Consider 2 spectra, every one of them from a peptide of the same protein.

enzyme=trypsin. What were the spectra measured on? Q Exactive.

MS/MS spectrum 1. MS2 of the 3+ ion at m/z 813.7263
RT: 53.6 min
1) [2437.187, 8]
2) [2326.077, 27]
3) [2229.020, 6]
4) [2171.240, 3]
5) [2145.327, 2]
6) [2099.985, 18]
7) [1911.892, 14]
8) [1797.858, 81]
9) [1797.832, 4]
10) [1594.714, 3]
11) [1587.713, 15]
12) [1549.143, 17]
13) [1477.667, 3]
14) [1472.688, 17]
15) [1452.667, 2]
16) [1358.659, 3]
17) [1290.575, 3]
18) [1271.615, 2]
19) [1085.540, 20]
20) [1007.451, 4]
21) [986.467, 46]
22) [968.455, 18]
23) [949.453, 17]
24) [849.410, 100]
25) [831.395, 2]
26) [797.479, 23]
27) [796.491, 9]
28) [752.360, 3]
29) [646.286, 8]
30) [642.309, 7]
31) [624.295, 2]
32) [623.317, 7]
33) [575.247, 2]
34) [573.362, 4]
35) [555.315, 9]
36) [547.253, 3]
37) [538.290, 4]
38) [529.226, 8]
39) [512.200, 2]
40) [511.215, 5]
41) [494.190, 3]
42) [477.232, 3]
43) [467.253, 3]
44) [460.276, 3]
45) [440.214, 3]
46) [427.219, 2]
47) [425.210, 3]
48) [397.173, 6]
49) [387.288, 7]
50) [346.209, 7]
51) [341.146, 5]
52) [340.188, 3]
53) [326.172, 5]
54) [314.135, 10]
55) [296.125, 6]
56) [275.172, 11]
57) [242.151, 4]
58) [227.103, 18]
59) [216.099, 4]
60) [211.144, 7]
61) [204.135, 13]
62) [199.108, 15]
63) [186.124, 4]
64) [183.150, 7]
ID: IPESTNPLDNSWVHPENYAAGK [99%]
Peak annotations: 183.150 -> a2 | 186.124 -> y2-18 | 199.108 -> internal-PE-28 | 204.135 -> y2 | 211.144 -> b2 | 216.099 -> internal-TN | 227.103 -> internal-PE | 275.172 -> y3 | 296.125 -> internal-PES-18 | 314.135 -> internal-PES | 326.172 -> internal-PLD | 340.188 -> b3 | 341.146 -> internal-PEN | 346.209 -> y4 | 425.210 -> y8^2 | 427.219 -> b4 | 440.214 -> internal-NPLD | 529.226 -> internal-PESTN | 575.247 -> internal-PENYA | 623.317 -> y6 | 624.295 -> b6-18 | 642.309 -> b6 | 646.286 -> internal-PENYAA | 752.360 -> y7 | 831.395 -> y8-18 | 849.410 -> y8 | 949.453 -> b9-18 | 968.455 -> y9-18 | 986.467 -> y9 | 1085.540 -> y10 | 1271.615 -> y11 | 1358.659 -> y12 | 1472.688 -> y13 | 1587.713 -> y14 | 1797.858 -> y16 | 1911.892 -> y17 | 2099.985 -> y19 | 2229.020 -> y20 | 2326.077 -> y21

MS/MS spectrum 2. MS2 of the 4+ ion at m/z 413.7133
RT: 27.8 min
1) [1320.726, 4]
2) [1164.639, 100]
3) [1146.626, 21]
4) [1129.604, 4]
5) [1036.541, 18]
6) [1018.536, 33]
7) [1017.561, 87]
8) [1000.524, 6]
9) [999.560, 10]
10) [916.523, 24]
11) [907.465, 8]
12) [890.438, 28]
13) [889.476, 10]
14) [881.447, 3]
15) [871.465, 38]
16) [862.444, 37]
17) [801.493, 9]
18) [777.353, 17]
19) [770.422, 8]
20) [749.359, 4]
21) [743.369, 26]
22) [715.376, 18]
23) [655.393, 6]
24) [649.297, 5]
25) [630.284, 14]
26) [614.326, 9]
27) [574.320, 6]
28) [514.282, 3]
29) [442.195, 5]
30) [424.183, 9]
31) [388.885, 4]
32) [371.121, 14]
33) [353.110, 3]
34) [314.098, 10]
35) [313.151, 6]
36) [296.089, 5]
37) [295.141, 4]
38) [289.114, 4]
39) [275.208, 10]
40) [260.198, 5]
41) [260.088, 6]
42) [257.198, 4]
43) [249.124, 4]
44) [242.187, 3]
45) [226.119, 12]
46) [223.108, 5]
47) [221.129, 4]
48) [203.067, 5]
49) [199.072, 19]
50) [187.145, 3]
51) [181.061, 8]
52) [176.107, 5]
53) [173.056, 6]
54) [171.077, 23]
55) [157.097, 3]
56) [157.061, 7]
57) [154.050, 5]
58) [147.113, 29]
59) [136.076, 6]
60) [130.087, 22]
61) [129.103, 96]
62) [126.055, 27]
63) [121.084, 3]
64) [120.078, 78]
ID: ESDGVFTDREQLKK [99%]
Peak annotations: 129.103 -> y1-18 | 130.087 -> y1-17 | 147.113 -> y1 | 157.097 -> internal-GV | 173.056 -> internal-DG | 199.072 -> b2-18 | 203.067 -> internal-SD | 221.129 -> internal-FT-28 | 242.187 -> internal-LK | 249.124 -> internal-FT | 257.198 -> y2-18 | 260.088 -> internal-SDG | 275.208 -> y2 | 314.098 -> b3-18 | 371.121 -> b4-18 | 388.885 -> y9^3 | 801.493 -> y6 | 916.523 -> y7 | 999.560 -> y8-18 | 1017.561 -> y8 | 1146.626 -> y9-18 | 1164.639 -> y9 | 1320.726 -> y11

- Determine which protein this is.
  RNA-binding transcriptional accessory protein (FUT82_00330, A0A0B7GXM5, Treponema phagedenis).

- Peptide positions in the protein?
  ESDGVFTDREQLKK (526-539), IPESTNPLDNSWVHPENYAAGK (557-578).

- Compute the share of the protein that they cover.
  Residues covered: 36; residues in the protein: 800; coverage: 4%.